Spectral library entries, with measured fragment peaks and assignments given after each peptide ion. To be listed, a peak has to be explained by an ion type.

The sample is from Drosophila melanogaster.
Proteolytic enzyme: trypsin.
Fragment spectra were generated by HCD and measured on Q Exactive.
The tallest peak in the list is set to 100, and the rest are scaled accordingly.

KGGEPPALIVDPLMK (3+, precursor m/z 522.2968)
488.289 ... 100.0 (y4); 637.330 ... 78.7 (b7); 750.413 ... 67.8 (b8); 129.102 ... 56.9 (y1-18); 469.240 ... 40.0 (b5); 702.386 ... 38.3 (y6);
278.153 ... 33.5 (y2); 147.113 ... 27.0 (y1); 603.317 ... 18.9 (y5); 815.470 ... 18.6 (y7); 372.188 ... 18.2 (b4); 326.171 ... 15.5 (int. DPL);
130.086 ... 14.8 (y1-17); 102.055 ... 14.0 (imm(E)); 722.419 ... 13.0 (a8); 609.335 ... 11.2 (a7); 342.183 ... 9.5 (int. PLM); 312.155 ... 9.3 (int. VDP);
104.053 ... 8.4 (imm(M)); 354.177 ... 7.5 (b4-18); 379.235 ... 6.8 (int. PPAL); 863.501 ... 6.7 (b9); 169.097 ... 6.4 (b2-17); 266.151 ... 6.3 (int. PPA)
Confidence: 99%

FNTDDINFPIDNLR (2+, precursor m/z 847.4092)
727.408 ... 100.0 (y6); 120.081 ... 75.0 (imm(F)); 988.520 ... 55.6 (y8); 402.245 ... 39.8 (y3); 874.476 ... 35.9 (y7); 262.118 ... 34.4 (b2);
211.144 ... 22.4 (int. PI); 158.092 ... 22.0 (y1-17); 175.119 ... 20.9 (y1); 1101.603 ... 15.9 (y9); 183.149 ... 15.7 (int. PI-28); 332.108 ... 12.7 (int. TDD);
245.093 ... 12.6 (b2-17); 216.097 ... 12.3 (int. NT); 1216.629 ... 12.1 (y10); 517.274 ... 11.7 (y4); 1331.654 ... 10.9 (y11); 1432.710 ... 10.6 (y12);
217.081 ... 9.3 (int. TD); 446.149 ... 9.2 (int. NTDD); 971.493 ... 8.8 (y8-17); 593.217 ... 8.8 (b5); 576.192 ... 8.2 (b5-17); 710.381 ... 8.1 (y6-17);
363.166 ... 7.5 (b3); 234.123 ... 7.3 (a2); 575.207 ... 7.2 (b5-18)
Confidence: 99%

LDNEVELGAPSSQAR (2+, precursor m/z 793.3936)
773.388 ... 100.0 (y8); 645.330 ... 76.1 (y6); 1015.514 ... 69.9 (y10); 886.472 ... 49.4 (y9); 343.161 ... 27.7 (b3); 472.203 ... 27.3 (b4);
244.092 ... 26.4 (int. NE); 1114.582 ... 26.2 (y11); 716.367 ... 23.1 (y7); 359.119 ... 17.7 (int. DNE); 229.117 ... 16.0 (b2); 175.119 ... 15.7 (y1);
444.209 ... 8.9 (a4); 628.305 ... 8.8 (y6-17); 230.076 ... 8.1 (int. DN); 458.187 ... 7.9 (int. DNEV); 216.098 ... 7.0 (int. SQ); 455.174 ... 7.0 (b4-17);
226.082 ... 6.6 (int. NE-18); 325.149 ... 6.4 (b3-18); 997.505 ... 6.2 (y10-18); 201.123 ... 6.1 (a2); 454.192 ... 5.7 (b4-18); 700.315 ... 5.0 (b6);
571.276 ... 4.1 (b5); 683.287 ... 4.1 (b6-17); 554.246 ... 4.0 (b5-17); 1243.627 ... 3.7 (y12); 543.279 ... 3.6 (a5); 102.055 ... 3.3 (imm(E));
246.157 ... 3.3 (y2); 756.363 ... 3.3 (y8-17); 243.132 ... 3.1 (int. EL); 400.180 ... 3.0 (int. PSSQ); 101.071 ... 2.9 (imm(Q)); 461.246 ... 2.8 (y4);
326.130 ... 2.7 (b3-17); 341.108 ... 2.7 (int. DNE-18)
Confidence: 99%

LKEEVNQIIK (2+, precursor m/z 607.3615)
129.102 ... 100.0 (y1-18); 972.532 ... 22.7 (y8); 147.112 ... 18.5 (y1); 130.086 ... 10.3 (y1-17); 843.493 ... 8.0 (y7); 242.185 ... 7.7 (b2);
550.819 ... 6.8 (y9(2+)); 101.071 ... 6.5 (imm(Q)); 260.196 ... 6.4 (y2); 102.055 ... 5.8 (imm(E)); 615.380 ... 4.2 (y5); 714.455 ... 4.0 (y6);
954.530 ... 3.9 (b8); 371.230 ... 3.8 (b3); 955.519 ... 3.3 (y8-17); 471.216 ... 2.9 (int. EVNQ); 356.193 ... 2.6 (int. NQI); 373.279 ... 2.5 (y3);
342.173 ... 2.5 (int. VNQ); 841.436 ... 2.5 (b7)
Confidence: 99%